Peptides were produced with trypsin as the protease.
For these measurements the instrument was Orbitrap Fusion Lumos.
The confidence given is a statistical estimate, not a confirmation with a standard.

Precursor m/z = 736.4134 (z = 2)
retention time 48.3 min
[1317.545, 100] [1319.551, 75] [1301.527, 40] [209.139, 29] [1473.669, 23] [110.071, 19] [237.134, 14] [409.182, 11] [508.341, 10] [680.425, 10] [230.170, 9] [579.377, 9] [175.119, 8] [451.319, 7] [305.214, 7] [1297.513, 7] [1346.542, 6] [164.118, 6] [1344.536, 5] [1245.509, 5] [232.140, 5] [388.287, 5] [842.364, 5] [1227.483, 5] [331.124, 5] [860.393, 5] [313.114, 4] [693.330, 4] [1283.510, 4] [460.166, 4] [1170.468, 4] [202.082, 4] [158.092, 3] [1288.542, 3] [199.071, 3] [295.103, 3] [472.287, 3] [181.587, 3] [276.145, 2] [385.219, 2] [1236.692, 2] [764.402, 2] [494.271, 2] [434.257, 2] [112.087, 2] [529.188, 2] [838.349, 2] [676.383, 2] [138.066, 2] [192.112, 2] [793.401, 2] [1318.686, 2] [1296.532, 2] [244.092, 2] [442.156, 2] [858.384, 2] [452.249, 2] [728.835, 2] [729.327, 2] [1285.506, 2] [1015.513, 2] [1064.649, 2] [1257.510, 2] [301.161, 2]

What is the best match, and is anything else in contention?
HVGDLGNVTAGK[+304.2071] (99%)

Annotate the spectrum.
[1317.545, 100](n/a) [1319.551, 75](n/a) [1301.527, 40](n/a) [209.139, 29](a2) [1473.669, 23](n/a) [110.071, 19](imm(H)) [237.134, 14](b2) [409.182, 11](b4) [508.341, 10](y2) [680.425, 10](y4) [230.170, 9](n/a) [579.377, 9](y3) [175.119, 8](n/a) [451.319, 7](y1) [305.214, 7](cleaved tag) [1297.513, 7](n/a) [1346.542, 6](n/a) [164.118, 6](n/a) [1344.536, 5](n/a) [1245.509, 5](n/a) [232.140, 5](n/a) [388.287, 5](n/a) [842.364, 5](n/a) [1227.483, 5](n/a) [331.124, 5](n/a) [860.393, 5](n/a) [313.114, 4](n/a) [693.330, 4](b7) [1283.510, 4](n/a) [460.166, 4](n/a) [1170.468, 4](n/a) [202.082, 4](n/a) [158.092, 3](n/a) [1288.542, 3](n/a) [199.071, 3](n/a) [295.103, 3](n/a) [472.287, 3](n/a) [181.587, 3](n/a) [276.145, 2](b3-H2O) [385.219, 2](n/a) [1236.692, 2](n/a) [764.402, 2](n/a) [494.271, 2](n/a) [434.257, 2](n/a) [112.087, 2](n/a) [529.188, 2](n/a) [838.349, 2](n/a) [676.383, 2](n/a) [138.066, 2](n/a) [192.112, 2](n/a) [793.401, 2](n/a) [1318.686, 2](n/a) [1296.532, 2](n/a) [244.092, 2](n/a) [442.156, 2](n/a) [858.384, 2](n/a) [452.249, 2](n/a) [728.835, 2](n/a) [729.327, 2](n/a) [1285.506, 2](n/a) [1015.513, 2](n/a) [1064.649, 2](n/a) [1257.510, 2](n/a) [301.161, 2](n/a)